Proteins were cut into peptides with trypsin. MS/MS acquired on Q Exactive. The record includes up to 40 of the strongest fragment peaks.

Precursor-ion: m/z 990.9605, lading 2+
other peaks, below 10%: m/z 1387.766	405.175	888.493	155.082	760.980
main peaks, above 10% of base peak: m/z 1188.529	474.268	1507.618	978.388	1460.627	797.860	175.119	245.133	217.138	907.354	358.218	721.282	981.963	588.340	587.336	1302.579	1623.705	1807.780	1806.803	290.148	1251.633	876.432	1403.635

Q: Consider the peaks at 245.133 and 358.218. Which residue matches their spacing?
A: The step is 113.085; leucine or isoleucine (L/I) has residue mass 113.084 and matches it.

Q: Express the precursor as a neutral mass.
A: The expression (m/z − 1.00728) × 2 evaluates to 1979.906 Da.

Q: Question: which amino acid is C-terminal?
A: Arginine, symbol R.

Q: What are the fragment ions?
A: 175.119 [y1] | 290.148 [y2] | 405.175 [y3] | 721.282 [y6] | 907.354 [y7] | 978.388 [y8] | 1188.529 [y10] | 1302.579 [y11] | 1403.635 [y12] | 1460.627 [y13] | 1623.705 [y14] | 245.133 [b2] | 358.218 [b3] | 1806.803 [b16] | 217.138 [a2] | 981.963 [precursor-18(2+)]

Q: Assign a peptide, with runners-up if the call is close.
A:
#1 MILYGTNPIAWSNDDDR (prob. 99%)

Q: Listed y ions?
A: y1, y2, y3, y6, y7, y8, y10, y11, y12, y13 and y14.

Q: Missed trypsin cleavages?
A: Zero missed sites.

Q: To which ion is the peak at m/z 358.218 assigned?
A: That's b3 at m/z 358.218, in other words the first 3 residues (MIL), charge 1+.